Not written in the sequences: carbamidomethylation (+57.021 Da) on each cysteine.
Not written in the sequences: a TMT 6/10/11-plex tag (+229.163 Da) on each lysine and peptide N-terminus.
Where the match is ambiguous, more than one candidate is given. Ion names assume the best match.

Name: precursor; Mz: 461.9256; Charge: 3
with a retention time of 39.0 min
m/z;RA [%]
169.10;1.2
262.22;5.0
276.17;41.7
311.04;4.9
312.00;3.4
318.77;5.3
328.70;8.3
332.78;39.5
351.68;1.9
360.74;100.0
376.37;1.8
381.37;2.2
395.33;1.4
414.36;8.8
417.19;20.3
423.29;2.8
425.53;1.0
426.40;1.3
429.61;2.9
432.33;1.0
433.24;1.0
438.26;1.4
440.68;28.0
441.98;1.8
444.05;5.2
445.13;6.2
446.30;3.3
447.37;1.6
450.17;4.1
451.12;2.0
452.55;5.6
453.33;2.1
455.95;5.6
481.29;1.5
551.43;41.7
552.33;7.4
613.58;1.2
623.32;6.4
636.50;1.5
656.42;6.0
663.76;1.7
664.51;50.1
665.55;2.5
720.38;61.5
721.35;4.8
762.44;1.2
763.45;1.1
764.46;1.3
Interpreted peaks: {"y3": 423.29, "y5": 623.32, "y6": 720.38, "y6++": 360.74, "b2": 414.36, "b3": 551.43, "b3++": 276.17, "b4": 664.51, "b4++": 332.78, "b5++": 381.37, "y7++ or b6++": 417.19, "b4 iso1": 665.55, "y6 iso1": 721.35}
Assignment: AIHLPAETM[+15.9949]R
P(correct): 99%
PTMs: oxidation on M9
Formula: C57[13C]4H103N16[15N]O17S
Error: +0.5 ppm
Cleavages seen: 5 of 9
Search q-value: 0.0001
From protein: Ubiquitin carboxyl-terminal hydrolase 47 (USP47, Q96K76)
Observed mass: 1382.755 Da
Residues the ladder does not order: A1-I2, A6-E7, T8-R10

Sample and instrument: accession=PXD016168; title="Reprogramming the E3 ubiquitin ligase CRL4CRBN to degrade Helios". The sample was sourced from Homo sapiens. Sample details: run type: fraction series; strain: Jurkat; material: cells; health: T-cell acute lymphoblastic leukemia cell line; time: 4 hours; tmt channels: vehicle (DMSO) x3, ALV1 1 µM, ALV2 1 µM; fraction: 17. Peptides were generated by digestion with trypsin. Setup: Orbitrap Fusion Lumos, CID. Fragment m/z values are accurate only to about 0.5.